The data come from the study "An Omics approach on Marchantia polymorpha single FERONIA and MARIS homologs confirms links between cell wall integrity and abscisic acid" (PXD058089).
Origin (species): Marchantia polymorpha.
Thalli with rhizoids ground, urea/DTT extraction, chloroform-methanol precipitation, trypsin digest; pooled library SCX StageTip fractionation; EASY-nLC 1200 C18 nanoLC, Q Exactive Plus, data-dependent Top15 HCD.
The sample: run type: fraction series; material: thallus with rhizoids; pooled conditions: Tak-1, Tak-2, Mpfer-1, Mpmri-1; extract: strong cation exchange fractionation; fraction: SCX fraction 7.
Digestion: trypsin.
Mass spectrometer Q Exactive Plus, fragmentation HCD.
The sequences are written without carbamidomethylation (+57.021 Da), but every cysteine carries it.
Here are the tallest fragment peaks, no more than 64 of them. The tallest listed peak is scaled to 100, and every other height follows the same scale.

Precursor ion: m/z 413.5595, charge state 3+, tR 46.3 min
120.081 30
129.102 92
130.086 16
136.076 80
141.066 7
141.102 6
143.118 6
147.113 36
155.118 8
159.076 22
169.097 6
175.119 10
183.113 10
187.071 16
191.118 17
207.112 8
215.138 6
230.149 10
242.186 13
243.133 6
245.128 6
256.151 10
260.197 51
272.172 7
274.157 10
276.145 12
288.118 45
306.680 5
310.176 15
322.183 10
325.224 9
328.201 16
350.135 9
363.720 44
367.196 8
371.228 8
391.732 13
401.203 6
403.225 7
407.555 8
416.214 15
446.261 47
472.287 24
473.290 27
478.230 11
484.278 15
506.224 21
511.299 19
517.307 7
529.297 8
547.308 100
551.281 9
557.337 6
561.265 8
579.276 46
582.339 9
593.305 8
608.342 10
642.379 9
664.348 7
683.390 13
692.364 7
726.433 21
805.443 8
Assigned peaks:
147.113 → y1 +K
260.197 → y2 +L
446.261 → y4 +GE
547.308 → y5 +T
274.157 → y5++
230.149 → b2 +TK
416.214 → b4 +AD
579.276 → b5 +Y
692.364 → b6 +L
129.102 → y1-H2O
130.086 → y1-NH3
242.186 → y2-H2O
371.228 → y3-H2O
529.297 → y5-H2O
642.379 → y6-H2O
322.183 → y6-NH3++
805.443 → y7-H2O
403.225 → y7-H2O++
561.265 → b5-H2O
551.281 → a5
407.555 → precursor-H2O+++
141.066 → int. TG-H2O
159.076 → int. TG
187.071 → int. AD
215.138 → int. LT
243.133 → int. EL
288.118 → int. TGE
350.135 → int. ADY
401.203 → int. LTGE
478.230 → int. KADY
136.076 → immonium Y
ID: TKADYLTGELK
Chance of being right: 0.99
PTMs: none
Formula: C55H91N13O19
Calculated mass: 1237.6554 Da
Mass error: +1.0 ppm
Matched intensity: 63%
Cleavages seen: 7 of 10
Measured neutral mass: 1237.657 Da
Residues the ladder does not order: T1-K2, A3-D4, G8-E9